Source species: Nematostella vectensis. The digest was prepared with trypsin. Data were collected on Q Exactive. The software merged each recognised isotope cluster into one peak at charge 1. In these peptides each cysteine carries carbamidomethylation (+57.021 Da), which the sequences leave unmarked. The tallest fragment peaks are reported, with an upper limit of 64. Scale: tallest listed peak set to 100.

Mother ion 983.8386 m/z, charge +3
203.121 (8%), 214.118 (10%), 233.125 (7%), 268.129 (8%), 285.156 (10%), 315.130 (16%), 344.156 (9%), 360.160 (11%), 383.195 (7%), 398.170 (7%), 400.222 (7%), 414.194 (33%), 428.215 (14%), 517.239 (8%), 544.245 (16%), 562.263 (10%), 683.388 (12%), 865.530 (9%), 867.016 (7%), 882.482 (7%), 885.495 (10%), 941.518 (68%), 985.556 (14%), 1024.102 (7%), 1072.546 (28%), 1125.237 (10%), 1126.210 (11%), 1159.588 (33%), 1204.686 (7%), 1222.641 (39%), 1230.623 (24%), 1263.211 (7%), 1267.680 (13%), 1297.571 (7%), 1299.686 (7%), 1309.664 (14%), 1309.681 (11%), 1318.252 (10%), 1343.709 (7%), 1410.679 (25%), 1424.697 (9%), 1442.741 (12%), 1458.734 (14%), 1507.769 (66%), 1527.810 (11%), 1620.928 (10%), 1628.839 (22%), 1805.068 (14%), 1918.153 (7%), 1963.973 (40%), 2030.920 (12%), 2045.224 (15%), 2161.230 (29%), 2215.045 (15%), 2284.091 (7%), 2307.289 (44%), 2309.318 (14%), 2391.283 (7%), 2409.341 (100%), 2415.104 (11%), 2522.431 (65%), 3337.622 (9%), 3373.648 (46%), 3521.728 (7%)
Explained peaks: 683.388 (y7), 1222.641 (y12), 1309.681 (y13), 1507.769 (y15), 214.118 (b2), 285.156 (b3), 414.194 (b4), 885.495 (b8), 1442.741 (b12), 1424.697 (b12-H2O)
Candidate sequences:
1. [Carbamyl]-GLAEFKPVWIEEPTSPDDVLGHAAISK, speculative, 30%